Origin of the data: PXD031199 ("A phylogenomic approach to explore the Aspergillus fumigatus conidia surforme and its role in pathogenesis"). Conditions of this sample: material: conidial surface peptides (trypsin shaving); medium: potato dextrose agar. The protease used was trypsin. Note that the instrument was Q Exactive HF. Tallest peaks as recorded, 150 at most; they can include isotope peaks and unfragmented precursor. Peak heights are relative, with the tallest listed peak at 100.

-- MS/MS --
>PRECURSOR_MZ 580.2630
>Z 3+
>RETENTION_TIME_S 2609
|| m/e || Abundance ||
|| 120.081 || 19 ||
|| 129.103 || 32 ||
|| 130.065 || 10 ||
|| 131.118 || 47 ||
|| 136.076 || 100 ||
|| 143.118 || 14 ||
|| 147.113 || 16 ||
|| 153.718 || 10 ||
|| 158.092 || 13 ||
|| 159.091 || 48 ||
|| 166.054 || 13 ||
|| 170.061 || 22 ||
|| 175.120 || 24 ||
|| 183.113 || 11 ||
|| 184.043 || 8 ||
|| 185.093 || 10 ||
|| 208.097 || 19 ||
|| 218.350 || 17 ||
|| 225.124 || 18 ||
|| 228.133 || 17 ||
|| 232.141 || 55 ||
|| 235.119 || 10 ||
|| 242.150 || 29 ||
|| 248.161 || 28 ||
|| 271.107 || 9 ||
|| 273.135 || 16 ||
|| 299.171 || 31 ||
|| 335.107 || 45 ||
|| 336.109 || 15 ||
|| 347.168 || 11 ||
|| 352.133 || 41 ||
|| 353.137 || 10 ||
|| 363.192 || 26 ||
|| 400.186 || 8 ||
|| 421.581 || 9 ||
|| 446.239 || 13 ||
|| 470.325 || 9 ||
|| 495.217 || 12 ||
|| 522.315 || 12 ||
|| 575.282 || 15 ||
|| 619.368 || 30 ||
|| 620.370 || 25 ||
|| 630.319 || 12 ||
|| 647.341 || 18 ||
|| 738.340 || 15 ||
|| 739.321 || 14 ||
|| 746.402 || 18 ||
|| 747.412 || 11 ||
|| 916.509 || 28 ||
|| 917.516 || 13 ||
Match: IDEHPM(ox)YVYEVDGR (confident)
Mods: oxidation on M6
Monoisotopic mass: 1737.7668 Da
Bond coverage: 8 of 13
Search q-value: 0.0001
Precursor neutral mass: 1737.767 Da
Order taken from the database: I1-H4, P5-M6, Y7-V8
Peak assignments:
| m/z | ion |
|---|---|
| 136.076 | immonium Y |
| 232.141 | y2 |
| 175.120 | y1 |
| 738.340 | y6 |
| 575.282 | y5 |
| 739.321 | b6 |
| 158.092 | y1-NH3 |
| 446.239 | y4 |
| 495.217 | b4 |
| 347.168 | y3 |